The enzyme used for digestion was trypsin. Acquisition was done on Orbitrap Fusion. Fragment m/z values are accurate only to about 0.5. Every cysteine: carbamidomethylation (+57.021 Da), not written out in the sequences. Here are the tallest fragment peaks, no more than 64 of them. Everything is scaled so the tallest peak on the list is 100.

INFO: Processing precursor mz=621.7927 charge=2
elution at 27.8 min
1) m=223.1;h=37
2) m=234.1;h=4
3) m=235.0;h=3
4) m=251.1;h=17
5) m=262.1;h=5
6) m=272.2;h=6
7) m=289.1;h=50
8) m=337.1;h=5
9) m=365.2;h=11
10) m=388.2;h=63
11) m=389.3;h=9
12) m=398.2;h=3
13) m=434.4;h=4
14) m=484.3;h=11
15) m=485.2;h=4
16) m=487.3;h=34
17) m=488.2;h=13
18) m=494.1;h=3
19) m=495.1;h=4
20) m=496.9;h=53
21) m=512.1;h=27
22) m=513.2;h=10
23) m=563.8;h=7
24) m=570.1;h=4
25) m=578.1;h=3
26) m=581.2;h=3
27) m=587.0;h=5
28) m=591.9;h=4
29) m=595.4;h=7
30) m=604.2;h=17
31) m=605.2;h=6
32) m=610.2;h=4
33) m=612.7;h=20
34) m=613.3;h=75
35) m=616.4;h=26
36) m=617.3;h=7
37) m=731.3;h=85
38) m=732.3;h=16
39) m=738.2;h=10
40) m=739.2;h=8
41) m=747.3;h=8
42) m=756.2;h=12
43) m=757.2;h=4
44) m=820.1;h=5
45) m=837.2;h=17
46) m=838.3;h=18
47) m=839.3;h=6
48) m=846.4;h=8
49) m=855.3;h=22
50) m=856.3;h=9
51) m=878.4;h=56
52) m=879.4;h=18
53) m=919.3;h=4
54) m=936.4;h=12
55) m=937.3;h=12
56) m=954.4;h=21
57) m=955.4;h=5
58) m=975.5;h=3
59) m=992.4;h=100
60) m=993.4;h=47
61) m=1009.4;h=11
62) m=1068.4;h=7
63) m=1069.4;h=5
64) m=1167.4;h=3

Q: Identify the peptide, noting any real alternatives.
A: SYNFDEVVNR [0.99]

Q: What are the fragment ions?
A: 223.1: a2+; 234.1: b2-NH3+; 251.1: b2+; 272.2: y2-NH3+; 289.1: y2+; 337.1: a3+; 365.2: b3+; 388.2: y3+; 389.3: y3+ M+1; 484.3: a4+; 487.3: y4+; 488.2: y4+ M+1; 494.1: b4-H2O+; 495.1: b4-NH3+; 496.9: y8++; 512.1: b4+; 513.2: b4+ M+1; 610.2: b5-NH3+; 612.7: precursor-H2O++; 616.4: y5+; 617.3: y5+ M+1; 731.3: y6+; 732.3: y6+ M+1; 738.2: b6-H2O+; 756.2: b6+; 757.2: b6+ M+1; 837.2: b7-H2O+; 838.3: b7-NH3+; 839.3: b7-NH3+ M+1; 855.3: b7+; 856.3: b7+ M+1; 878.4: y7+; 879.4: y7+ M+1; 936.4: b8-H2O+; 937.3: b8-NH3+; 954.4: b8+; 955.4: b8+ M+1; 975.5: y8-NH3+; 992.4: y8+; 993.4: y8+ M+1; 1068.4: b9+; 1069.4: b9+ M+1

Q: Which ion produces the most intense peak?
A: m/z 992.4, ion y8+, the last 8 residues (NFDEVVNR), charge 1+.

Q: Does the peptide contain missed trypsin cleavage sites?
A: No, none.